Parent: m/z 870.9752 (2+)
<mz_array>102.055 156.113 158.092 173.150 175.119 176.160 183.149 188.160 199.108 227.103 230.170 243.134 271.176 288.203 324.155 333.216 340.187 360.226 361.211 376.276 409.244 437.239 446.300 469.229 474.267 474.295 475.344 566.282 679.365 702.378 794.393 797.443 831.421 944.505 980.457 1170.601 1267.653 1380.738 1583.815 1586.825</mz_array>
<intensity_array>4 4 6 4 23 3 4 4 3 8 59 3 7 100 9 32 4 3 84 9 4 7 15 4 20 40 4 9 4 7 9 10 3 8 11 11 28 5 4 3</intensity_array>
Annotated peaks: imm. E at 102.055, y1-NH3 at 158.092, y1 at 175.119, internal-PE-CO at 199.108, internal-PE at 227.103, intact tag at 230.170, internal-EI at 243.134, y2-NH3 at 271.176, y2 at 288.203, internal-PPE at 324.155, a1 at 333.216, internal-PEI at 340.187, b1 at 361.211, internal-LPPE at 437.239, a2 at 446.300, internal-PEIE at 469.229, y4 at 474.267, b2 at 474.295, internal-PPEIE at 566.282, internal-PPEIEL at 679.365, y6 at 702.378, b5 at 797.443, y7 at 831.421, y8 at 944.505, y10 at 1170.601, y11 at 1267.653, y12 at 1380.738
Best candidate: (tmt)-MLPPEIELDADLR
Conf.: firm
Modifications: a TMT 6/10/11-plex tag on the N-terminus; Theoretical neutral mass: 1739.9331 Da; Mass error: +1.6 ppm; Matched intensity: 89%; Bonds covered: 9 of 12; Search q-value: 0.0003; From protein: Titin (Ttn, A2ASS6); Taxon: Mus musculus; Measured neutral mass: 1739.936 Da; Order not fixed by the main ion series: P4-E5, L8-D9, A10-D11

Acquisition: Organism: Mus musculus. The study examines sex differences in mouse heart proteomes across the genetically diverse Collaborative Cross founder strains, in four core genotypes mice separating hormonal from chromosomal effects, and in embryonic day 9.5 hearts. Adult hearts were quantified with TMT 10-plex sets mixing sexes and strains or genotypes; embryonic hearts were analysed label-free. Experimental condition: material: heart; mixed conditions: sexes and strains or genotypes in one TMT set; fraction: 3. The enzyme used for digestion was trypsin. Data were collected with HCD fragmentation on Q Exactive HF.